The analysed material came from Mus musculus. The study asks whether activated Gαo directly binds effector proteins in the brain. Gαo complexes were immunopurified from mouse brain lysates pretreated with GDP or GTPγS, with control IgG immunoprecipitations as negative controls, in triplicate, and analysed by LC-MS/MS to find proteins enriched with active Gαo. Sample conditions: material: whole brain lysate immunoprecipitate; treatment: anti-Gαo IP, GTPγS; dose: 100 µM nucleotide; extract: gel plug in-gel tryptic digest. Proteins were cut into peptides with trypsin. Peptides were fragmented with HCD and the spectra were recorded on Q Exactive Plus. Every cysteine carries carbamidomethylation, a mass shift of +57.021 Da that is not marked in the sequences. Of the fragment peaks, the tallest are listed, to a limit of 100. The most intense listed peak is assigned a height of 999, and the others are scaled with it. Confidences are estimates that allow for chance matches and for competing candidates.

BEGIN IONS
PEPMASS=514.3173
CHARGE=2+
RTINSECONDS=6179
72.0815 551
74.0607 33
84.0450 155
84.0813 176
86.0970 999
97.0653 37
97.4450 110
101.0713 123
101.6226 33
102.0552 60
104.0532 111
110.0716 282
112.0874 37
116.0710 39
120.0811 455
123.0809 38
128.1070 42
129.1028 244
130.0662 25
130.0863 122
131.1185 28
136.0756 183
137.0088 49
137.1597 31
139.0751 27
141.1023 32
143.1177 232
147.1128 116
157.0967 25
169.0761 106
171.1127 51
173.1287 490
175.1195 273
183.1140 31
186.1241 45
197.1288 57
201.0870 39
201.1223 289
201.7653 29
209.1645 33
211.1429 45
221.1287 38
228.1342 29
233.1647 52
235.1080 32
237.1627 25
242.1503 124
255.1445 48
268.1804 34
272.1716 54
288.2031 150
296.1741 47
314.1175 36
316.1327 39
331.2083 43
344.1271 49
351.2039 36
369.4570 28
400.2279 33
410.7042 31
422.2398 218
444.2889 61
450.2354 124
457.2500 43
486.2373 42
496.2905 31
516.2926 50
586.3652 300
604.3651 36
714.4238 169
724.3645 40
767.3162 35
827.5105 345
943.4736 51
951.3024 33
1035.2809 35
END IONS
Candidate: TVLQAALGVR
Certainty: confident, 99%
PTMs: none; Chemical formula: C45H82N14O13; Intensity explained: 54%; Bond coverage: 6 of 9; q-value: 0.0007; Protein: Alsin (Als2, Q920R0); Location: 42-51; Taxon: Mus musculus; Measured neutral mass: 1026.620 Da
Matched peaks:
| m/z | ion |
|---|---|
| 175.1195 | y1 +R |
| 331.2083 | y3 +GV |
| 444.2889 | y4 +L |
| 586.3652 | y6 +AA |
| 714.4238 | y7 +Q |
| 827.5105 | y8 +L |
| 201.1223 | b2 +TV |
| 183.1140 | b2-H2O |
| 74.0607 | a1 |
| 173.1287 | a2 |
| 129.1028 | int(GV-CO) |
| 143.1177 | int(LG-CO) |
| 157.0967 | int(GV) |
| 171.1127 | int(LG) |
| 242.1503 | int(LQ) |
| 72.0815 | V immonium |
| 84.0450 | Q-NH3 immonium |
| 86.0970 | L/I immonium |
| 101.0713 | Q immonium |
| 112.0874 | R-NH3 immonium |